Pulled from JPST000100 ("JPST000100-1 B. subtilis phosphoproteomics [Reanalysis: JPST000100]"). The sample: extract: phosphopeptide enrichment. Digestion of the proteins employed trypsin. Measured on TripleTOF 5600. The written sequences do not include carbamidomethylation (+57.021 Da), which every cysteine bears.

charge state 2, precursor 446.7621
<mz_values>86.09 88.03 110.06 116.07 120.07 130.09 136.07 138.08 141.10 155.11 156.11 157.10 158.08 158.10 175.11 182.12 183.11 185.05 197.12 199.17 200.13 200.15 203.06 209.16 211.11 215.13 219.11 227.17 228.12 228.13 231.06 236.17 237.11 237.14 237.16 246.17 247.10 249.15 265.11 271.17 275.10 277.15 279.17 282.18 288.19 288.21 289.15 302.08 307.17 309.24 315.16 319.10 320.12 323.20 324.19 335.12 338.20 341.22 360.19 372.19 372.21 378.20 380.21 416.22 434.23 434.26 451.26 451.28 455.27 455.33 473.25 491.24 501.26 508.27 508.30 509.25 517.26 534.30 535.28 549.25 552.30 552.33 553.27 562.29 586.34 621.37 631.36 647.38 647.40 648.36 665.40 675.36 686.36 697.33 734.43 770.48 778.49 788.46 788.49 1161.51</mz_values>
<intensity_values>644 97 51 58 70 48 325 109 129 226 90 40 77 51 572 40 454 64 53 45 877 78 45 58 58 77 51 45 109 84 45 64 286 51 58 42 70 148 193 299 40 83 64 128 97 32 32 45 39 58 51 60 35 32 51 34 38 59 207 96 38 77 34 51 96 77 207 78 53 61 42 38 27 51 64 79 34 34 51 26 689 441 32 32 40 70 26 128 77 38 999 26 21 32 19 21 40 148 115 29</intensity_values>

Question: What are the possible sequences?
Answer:
  NLLTYLR | 0.95

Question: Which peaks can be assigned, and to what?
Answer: 211.11 b2-NH3, 228.13 b2, 324.19 b3-NH3, 341.22 b3, 360.19 LTY-H2O internal, 378.20 LTY internal, 434.23 y3-NH3, 451.26 y3, 534.30 y4-H2O, 535.28 y4-NH3, 552.30 y4, 647.38 y5-H2O, 665.40 y5, 778.49 y6

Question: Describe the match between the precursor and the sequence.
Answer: The computed m/z is 446.7662; the error is therefore -9.1 ppm.

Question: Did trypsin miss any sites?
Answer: None.

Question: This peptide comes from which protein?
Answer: Small ribosomal subunit protein uS15 (rpsO, P21473), residues 65 to 71.